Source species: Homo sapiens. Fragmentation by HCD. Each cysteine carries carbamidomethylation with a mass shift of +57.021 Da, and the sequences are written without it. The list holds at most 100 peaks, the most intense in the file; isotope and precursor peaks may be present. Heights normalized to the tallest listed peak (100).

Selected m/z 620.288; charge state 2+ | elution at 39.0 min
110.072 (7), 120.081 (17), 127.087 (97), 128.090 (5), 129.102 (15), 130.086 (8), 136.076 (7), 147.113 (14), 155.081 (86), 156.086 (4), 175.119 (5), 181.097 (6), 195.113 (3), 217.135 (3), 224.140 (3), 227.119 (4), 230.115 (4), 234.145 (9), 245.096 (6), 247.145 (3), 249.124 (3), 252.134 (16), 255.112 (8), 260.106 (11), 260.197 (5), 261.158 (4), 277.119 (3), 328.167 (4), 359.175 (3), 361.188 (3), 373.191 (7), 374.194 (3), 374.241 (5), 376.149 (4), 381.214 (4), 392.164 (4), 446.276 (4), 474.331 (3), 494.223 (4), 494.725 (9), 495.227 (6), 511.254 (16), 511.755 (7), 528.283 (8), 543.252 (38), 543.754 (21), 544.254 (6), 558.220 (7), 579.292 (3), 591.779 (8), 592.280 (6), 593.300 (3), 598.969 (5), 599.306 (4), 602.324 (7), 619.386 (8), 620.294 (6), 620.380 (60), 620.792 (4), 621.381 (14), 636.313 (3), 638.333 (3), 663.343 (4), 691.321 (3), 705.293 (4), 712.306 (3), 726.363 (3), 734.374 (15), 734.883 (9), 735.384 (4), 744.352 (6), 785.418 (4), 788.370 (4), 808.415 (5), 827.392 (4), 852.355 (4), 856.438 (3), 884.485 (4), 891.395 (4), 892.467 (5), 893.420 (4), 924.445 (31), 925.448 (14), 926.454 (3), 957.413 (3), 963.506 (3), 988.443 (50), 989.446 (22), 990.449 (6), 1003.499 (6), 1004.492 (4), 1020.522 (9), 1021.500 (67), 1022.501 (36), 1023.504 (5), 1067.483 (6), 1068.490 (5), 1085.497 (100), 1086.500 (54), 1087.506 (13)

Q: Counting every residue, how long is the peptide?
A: Residues: 11.

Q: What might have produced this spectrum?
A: GPPPM[Oxidation]TDFFSK (99%)

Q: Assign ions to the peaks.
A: y9+ = 1085.497, a2+ = 127.087, b2+ = 155.081, y9-CH4SO+ = 1021.500, y9+ iso1 = 1086.500, y8+ = 988.443, y9++ = 543.252, y9-CH4SO+ iso1 = 1022.501, y8-CH4SO+ = 924.445, y8+ iso1 = 989.446, y9++ iso1 = 543.754, Imm-F = 120.081, y4-NH3+ = 511.254, b3+ = 252.134, y1-H2O+ = 129.102, y8-CH4SO+ iso1 = 925.448, y1+ = 147.113, y9+ iso2 = 1087.506, y8++ = 494.725, y2+ = 234.145, y4+ = 528.283, y10++ = 591.779, y1-NH3+ = 130.086, internal PPM[Oxidation]TD = 558.220, precursor++ = 620.294, y9-H2O+ = 1067.483, y8++ iso1 = 495.227, y6+ = 744.352, y8+ iso2 = 990.449, y9++ iso2 = 544.254, internal PM[Oxidation] = 245.096, y10++ iso1 = 592.280, a2+ iso1 = 128.090, y9-H2O+ iso1 = 1068.490, y9-CH4SO+ iso2 = 1023.504, y7+ = 891.395, b2+ iso1 = 156.086, y7-CH4SO+ = 827.392, precursor++ iso1 = 620.792, y3+ = 381.214, internal PPM[Oxidation]TDF = 705.293, a3+ = 224.140, internal PP = 195.113, y8-CH4SO+ iso2 = 926.454, b7+ = 712.306

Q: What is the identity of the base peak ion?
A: For m/z 1085.497, the assignment is y9+: the last 9 residues (PPMTDFFSK), charge 1+.

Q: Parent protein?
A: Oxidoreductase NAD-binding domain-containing protein 1 (OXNAD1, Q96HP4), residues 284 to 294.